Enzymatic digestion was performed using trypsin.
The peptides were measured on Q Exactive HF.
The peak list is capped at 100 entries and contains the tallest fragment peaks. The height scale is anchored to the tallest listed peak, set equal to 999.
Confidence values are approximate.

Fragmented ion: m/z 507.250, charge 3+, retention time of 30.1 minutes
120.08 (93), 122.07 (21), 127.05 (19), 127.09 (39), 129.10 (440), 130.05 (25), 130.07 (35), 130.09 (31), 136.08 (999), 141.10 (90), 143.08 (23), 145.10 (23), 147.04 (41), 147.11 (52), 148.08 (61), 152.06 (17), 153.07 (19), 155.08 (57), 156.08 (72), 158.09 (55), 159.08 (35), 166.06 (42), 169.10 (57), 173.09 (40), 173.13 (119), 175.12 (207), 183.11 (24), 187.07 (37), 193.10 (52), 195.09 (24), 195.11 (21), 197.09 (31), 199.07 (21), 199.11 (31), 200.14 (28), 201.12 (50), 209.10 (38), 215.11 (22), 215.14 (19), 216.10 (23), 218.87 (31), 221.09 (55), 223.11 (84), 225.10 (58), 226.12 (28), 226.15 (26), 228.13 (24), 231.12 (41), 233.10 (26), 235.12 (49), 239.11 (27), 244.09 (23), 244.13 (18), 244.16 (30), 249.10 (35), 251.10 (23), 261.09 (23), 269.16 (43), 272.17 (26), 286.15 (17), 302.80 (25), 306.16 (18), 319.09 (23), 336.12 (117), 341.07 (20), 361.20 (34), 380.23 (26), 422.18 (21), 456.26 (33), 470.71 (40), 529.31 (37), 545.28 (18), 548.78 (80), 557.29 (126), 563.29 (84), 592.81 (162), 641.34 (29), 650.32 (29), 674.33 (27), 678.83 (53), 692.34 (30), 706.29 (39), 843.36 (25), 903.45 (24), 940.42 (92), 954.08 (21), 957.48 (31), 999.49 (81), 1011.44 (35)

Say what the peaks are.
175.12: y1
563.29: y5
692.34: y6
557.29: y10^2
592.81: y11^2
678.83: y13^2
221.09: b2
336.12: b3
158.09: y1-NH3
215.11: y2-NH3
286.15: y3-NH3
999.49: y9-NH3
548.78: y10-NH3^2
940.42: b9-NH3
470.71: b9-NH3^2
193.10: a2
141.10: internal-AP-CO
159.08: internal-DA-CO
169.10: internal-AP
187.07: internal-DA
244.09: internal-GDA
136.08: imm(Y)

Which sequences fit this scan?
YGDAPPAREPYAGR (0.99)

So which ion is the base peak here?
Ion: imm(Y). m/z: 136.08. Corresponds to the immonium ion of tyrosine.

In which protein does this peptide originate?
Uncharacterized RNA-binding protein C25G10.01 (Aud_010000, A0A8H3S4M0, Aspergillus udagawae), residues 286 to 299; the same sequence is also encoded elsewhere (other genes: 4).